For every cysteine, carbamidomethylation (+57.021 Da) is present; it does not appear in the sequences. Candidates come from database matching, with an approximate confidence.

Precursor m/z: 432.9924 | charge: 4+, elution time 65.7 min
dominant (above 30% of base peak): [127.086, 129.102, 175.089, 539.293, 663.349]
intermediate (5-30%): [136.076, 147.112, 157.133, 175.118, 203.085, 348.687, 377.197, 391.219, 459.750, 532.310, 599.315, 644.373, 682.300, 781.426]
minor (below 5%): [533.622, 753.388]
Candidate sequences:
1. LAREELVHHEQVLR - 90%
Mass error: -1.5 ppm; Bond coverage: 6 of 13; Protein's organism: Pseudomonas putida; Neutral mass: 1727.940 Da; Order not shown by the fragments: A2-E5, L6-V7, E10-L13
Peak annotations:
157.133  a2
175.118  y1
391.219  y6++
459.750  y7++
539.293  y13+++
599.315  b5
644.373  y5
781.426  y6

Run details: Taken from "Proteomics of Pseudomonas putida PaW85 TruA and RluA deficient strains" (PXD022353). The sample analysed here came from Pseudomonas putida KT2440. The protein sample was treated with trypsin for digestion. Instrument of acquisition: LTQ Orbitrap XL.